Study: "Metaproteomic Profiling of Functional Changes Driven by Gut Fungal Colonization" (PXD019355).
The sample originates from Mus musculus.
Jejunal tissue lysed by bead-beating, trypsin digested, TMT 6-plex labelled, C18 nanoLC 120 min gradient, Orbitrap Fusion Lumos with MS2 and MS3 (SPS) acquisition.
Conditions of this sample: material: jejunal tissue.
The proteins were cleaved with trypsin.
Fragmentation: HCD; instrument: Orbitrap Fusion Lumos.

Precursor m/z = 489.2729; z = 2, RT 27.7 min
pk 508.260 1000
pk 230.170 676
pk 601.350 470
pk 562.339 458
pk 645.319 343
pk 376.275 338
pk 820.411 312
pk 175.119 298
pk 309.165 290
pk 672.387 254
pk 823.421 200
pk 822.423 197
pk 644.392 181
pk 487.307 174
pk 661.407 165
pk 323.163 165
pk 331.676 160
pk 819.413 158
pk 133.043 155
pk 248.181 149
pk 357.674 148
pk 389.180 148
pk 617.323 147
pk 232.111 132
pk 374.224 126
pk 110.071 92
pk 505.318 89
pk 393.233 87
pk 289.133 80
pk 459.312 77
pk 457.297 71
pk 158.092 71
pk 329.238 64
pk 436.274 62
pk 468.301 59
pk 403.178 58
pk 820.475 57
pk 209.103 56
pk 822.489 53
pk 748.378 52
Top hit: (+229.16)-GSINAMR
Conf.: 95%
Other possibilities: none found
Elemental formula: C37[13C]4H73N12[15N]O12S
Theoretical neutral mass: 976.5327 Da
Mass error: -1.5 ppm
Share of listed intensity explained: 31%
Source protein: Glutathione S-transferase kappa 1 (Gstk1, Q9DCM2)
Residues: 95-101
Species: Mus musculus
Observed mass: 976.531 Da
Residues the ladder does not order: G1-S2
Interpreted peaks: 230.170: intact tag, 601.350: b4, 175.119: y1, 672.387: b5, 644.392: a5, 487.307: b3, 374.224: b2, 289.133: y2-NH3, 459.312: a3, 158.092: y1-NH3